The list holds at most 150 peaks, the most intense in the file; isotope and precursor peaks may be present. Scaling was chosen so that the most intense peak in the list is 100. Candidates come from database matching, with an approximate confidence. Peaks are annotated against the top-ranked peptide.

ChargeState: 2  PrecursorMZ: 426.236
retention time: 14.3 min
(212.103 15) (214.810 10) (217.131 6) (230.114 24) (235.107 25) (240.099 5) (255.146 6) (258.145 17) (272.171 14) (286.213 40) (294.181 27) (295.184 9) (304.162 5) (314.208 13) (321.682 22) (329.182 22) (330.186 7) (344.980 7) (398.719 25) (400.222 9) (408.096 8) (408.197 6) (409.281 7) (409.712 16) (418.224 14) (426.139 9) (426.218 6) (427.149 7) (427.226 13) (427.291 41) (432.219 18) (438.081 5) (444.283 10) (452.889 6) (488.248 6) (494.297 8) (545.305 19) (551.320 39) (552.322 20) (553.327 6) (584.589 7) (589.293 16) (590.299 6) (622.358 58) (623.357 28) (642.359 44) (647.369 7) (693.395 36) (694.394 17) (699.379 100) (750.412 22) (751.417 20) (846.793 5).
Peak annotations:
- 294.18: y2+
- 494.30: y3+
- 551.32: y4+
- 622.36: y5+
- 693.40: y6+
- 750.41: y7+
- 230.11: b3+
- 212.10: b3-H2O+
- 329.18: AGK(+72.02) internal
- 400.22: AAGK(+72.02) internal
- 295.18: y2+ isotope
- 330.19: AGK(+72.02) internal isotope
- 552.32: y4+ isotope
- 553.33: y4+ 2nd isotope
- 623.36: y5+ isotope
- 694.39: y6+ isotope
- 751.42: y7+ isotope
Proposed peptide: TGAAGK(+72.02)FK
Reliability: favoured, 75%
Other candidates: something unlisted (outside chance, 25%)
Measured neutral mass: 850.457 Da

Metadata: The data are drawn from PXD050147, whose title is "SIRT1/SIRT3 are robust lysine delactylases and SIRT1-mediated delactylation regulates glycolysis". Origin (species): Homo sapiens. The study asks whether the sirtuins SIRT1 and SIRT3 remove lysine lactylation (Kla) and which proteins they target. Proteins from wild-type, SIRT1 knockout and SIRT3 knockout HepG2 cells were digested, and lactylated or acetylated peptides were enriched with pan-specific antibodies and quantified. Sample conditions: strain: HepG2; material: cells; health: hepatoblastoma; genotype: SIRT1 knockout; extract: lysine lactylation peptide enrichment (pan anti-Kla). Protease used: trypsin. Acquired on Q Exactive HF with HCD.